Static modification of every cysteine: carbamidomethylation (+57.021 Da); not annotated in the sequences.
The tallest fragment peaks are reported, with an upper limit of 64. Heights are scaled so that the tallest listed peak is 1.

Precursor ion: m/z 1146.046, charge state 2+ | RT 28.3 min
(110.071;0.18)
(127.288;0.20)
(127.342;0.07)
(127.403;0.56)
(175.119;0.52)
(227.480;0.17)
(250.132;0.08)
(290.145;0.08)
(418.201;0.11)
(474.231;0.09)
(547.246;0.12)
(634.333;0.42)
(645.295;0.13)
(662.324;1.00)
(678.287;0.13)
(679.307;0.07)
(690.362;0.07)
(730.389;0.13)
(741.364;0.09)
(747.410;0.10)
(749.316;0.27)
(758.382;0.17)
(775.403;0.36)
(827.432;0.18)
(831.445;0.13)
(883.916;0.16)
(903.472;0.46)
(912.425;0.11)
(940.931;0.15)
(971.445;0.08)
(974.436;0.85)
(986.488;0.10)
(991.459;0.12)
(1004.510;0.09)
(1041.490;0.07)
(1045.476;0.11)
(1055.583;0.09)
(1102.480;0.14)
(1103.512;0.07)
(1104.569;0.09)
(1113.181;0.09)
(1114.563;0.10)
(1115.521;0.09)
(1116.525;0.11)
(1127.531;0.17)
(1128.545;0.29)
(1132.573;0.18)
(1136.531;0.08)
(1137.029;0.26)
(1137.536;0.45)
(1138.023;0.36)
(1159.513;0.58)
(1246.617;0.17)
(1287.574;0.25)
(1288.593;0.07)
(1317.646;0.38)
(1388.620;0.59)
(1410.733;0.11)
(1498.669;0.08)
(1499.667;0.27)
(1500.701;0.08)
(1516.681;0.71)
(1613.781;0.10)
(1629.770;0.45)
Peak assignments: 175.119 [y1], 290.145 [y2], 418.201 [y3], 547.246 [y4], 678.287 [y5], 749.316 [y6], 974.436 [y8], 1045.476 [y9], 1159.513 [y11], 1287.574 [y12], 1388.620 [y13], 1516.681 [y14], 1629.770 [y15], 883.916 [y16^2+], 912.425 [y17^2+], 940.931 [y18^2+], 991.459 [y19^2+], 662.324 [b7], 775.403 [b8], 903.472 [b9], 1004.510 [b10], 1132.573 [b11], 1246.617 [b13], 1317.646 [b14], 1498.669 [y14-H2O], 1499.667 [y14-NH3], 645.295 [b7-NH3], 758.382 [b8-NH3], 1114.563 [b11-H2O], 634.333 [a7], 747.410 [a8], 1137.029 [precursor-H2O^2+], 1137.536 [precursor-NH3^2+], 110.071 [immonium H]
Top hit: (-17.03)-QVVTGGHIQTQGGAPQAMEQDR
Estimated confidence: confident
Alternatives: none
Modified residues: cyclisation to pyroglutamate on the N-terminus
Share of listed intensity explained: 71%
Backbone bonds with an ion: 17 of 21
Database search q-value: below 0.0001
Protein match: Cornulin (CRNN, A0A3Q1M0A1)
Location: 687-708
Protein's organism: Bos taurus
Order not fixed by the main ion series: Q1-V3, P15-Q16

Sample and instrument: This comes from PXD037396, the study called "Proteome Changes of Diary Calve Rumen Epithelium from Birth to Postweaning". Sample organism: Bos taurus. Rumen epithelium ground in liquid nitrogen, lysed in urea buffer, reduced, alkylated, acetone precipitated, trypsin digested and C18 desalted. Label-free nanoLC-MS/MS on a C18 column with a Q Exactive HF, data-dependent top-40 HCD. Sample details: strain: Holstein; material: rumen epithelium. The peptides come from proteins digested with trypsin. These are HCD spectra acquired on Q Exactive HF.